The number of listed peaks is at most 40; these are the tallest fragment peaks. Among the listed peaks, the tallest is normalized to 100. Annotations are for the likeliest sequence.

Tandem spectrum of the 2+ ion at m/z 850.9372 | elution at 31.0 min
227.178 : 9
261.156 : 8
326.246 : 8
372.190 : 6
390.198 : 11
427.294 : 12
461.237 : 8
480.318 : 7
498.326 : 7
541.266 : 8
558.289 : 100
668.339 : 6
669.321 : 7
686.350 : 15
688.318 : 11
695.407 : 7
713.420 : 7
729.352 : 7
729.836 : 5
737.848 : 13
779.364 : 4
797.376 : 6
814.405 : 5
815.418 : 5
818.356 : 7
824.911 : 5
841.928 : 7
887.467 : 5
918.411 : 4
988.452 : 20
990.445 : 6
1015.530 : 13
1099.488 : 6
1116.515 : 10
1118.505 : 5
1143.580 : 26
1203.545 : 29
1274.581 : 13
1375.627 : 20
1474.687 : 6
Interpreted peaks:
y2 +NK	261.16
y3 +E	390.20
y4 +A	461.24
y5 +P	558.29
y6 +Q	686.35
y7 +Q	814.41
y8 +C[+71.0371]	988.45
y9 +Q	1116.52
y10 +S	1203.55
y11 +A	1274.58
y12 +T	1375.63
y12++	688.32
y13 +V	1474.69
y13++	737.85
b2 +LL	227.18
b3 +V	326.25
b4 +T	427.29
b5 +A	498.33
b7 +SQ	713.42
b8 +C[+71.0371]	887.47
b9 +Q	1015.53
b10 +Q	1143.58
y3-H2O	372.19
y5-NH3	541.27
y6-H2O	668.34
y6-NH3	669.32
y7-NH3	797.38
y9-NH3	1099.49
b5-H2O	480.32
b7-H2O	695.41
p-H2O++	841.93
Possible identities: {"LLVTASQC[+71.0371]QQPAENK": 0.99}
PTMs: propionamide on C8
Theoretical neutral mass: 1699.8563 Da
Share of listed intensity explained: 90%
Bonds covered: 12 of 14
Source protein: Adenylyl cyclase-associated protein 1 (CAP1, Q01518)
Neutral mass: 1699.860 Da

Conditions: The analysed material came from Homo sapiens. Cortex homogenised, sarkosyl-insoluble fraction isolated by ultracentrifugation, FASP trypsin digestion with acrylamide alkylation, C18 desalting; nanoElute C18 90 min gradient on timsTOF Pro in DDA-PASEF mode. Sample conditions: material: cerebral cortex; clinical group: chronic traumatic encephalopathy; extract: sarkosyl-insoluble fraction. Proteolysis was carried out with trypsin. Source instrument: timsTOF Pro.